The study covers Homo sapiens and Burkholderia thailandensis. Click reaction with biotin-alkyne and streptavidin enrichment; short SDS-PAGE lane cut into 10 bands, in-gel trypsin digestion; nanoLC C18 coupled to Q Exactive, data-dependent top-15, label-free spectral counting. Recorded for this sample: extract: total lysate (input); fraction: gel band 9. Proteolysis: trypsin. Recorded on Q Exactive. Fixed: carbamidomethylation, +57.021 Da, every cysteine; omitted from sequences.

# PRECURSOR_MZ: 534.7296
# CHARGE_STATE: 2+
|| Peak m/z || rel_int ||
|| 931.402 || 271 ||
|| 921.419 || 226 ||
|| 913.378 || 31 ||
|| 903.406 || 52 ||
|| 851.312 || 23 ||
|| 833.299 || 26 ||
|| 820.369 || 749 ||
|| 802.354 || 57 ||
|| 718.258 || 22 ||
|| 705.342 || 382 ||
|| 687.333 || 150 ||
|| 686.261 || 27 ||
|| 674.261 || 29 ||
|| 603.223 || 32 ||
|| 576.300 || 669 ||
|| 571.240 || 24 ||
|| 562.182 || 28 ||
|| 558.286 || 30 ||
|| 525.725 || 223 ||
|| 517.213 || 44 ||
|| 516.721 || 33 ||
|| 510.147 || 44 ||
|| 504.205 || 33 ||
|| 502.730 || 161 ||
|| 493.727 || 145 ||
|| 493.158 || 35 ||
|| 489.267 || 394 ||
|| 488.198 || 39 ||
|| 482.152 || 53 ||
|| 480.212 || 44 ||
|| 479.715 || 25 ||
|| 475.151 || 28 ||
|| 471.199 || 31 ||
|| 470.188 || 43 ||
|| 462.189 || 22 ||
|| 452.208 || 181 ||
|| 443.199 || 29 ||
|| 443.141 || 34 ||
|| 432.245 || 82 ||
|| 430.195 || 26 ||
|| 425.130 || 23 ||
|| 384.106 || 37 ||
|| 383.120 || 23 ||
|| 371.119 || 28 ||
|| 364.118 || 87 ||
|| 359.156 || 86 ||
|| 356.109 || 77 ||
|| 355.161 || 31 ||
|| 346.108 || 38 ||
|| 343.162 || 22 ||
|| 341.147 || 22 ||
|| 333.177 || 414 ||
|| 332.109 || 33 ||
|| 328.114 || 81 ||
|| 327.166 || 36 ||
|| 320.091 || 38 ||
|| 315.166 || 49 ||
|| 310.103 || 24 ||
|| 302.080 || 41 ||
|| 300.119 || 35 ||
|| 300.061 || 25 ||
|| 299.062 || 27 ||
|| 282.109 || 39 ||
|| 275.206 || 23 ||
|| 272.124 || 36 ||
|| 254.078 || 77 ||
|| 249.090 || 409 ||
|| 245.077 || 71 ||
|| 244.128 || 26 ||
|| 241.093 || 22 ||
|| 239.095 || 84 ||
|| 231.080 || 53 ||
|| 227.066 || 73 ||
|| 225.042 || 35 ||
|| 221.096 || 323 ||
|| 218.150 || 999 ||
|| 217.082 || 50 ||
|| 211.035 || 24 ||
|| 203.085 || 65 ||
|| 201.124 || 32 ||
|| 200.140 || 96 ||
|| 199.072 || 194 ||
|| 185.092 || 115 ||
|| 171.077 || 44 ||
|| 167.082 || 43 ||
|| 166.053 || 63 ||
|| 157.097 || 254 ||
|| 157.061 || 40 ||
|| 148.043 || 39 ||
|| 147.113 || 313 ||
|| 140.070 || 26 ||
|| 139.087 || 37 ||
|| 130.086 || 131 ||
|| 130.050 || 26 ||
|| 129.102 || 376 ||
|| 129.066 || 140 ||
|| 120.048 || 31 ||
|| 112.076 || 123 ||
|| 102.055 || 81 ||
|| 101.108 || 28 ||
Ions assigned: 147.113 -> y1+ +K, 218.150 -> y2+ +A, 333.177 -> y3+ +D, 432.245 -> y4+ +V, 489.267 -> y5+ +G, 576.300 -> y6+ +S, 705.342 -> y7+ +E, 820.369 -> y8+ +D, 921.419 -> y9+ +T, 249.090 -> b2+ +M(ox)T, 364.118 -> b3+ +D, 493.158 -> b4+ +E, 851.312 -> b8+, 129.102 -> y1-H2O+, 130.086 -> y1-NH3+, 200.140 -> y2-H2O+, 201.124 -> y2-NH3+, 315.166 -> y3-H2O+, 558.286 -> y6-H2O+, 687.333 -> y7-H2O+, 802.354 -> y8-H2O+, 903.406 -> y9-H2O+, 452.208 -> y9-H2O++, 185.092 -> b2-CH4SO+, 231.080 -> b2-H2O+, 300.119 -> b3-CH4SO+, 346.108 -> b3-H2O+, 475.151 -> b4-H2O+, 562.182 -> b5-H2O+, 833.299 -> b8-H2O+, 120.048 -> a1+, 221.096 -> a2+, 502.730 -> parent-CH4SO++, 525.725 -> parent-H2O++, 157.097 -> int. GV, 199.072 -> int. TD-H2O, 217.082 -> int. TD, 227.066 -> int. DE-H2O, 244.128 -> int. SGV, 245.077 -> int. DE, 272.124 -> int. GVD, 332.109 -> int. DES, 343.162 -> int. GVDA, 359.156 -> int. SGVD, 101.108 -> immonium K, 102.055 -> immonium E
Matches:
- M(ox)TDESGVDAK	99%
Mass error: +0.5 ppm
Matched intensity: 76%
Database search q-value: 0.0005
From protein: Inorganic pyrophosphatase (ppa, A0AAW9D400)
Protein positions: 96-105
Protein's organism: Burkholderia thailandensis
Observed mass: 1067.445 Da
Order taken from the database: none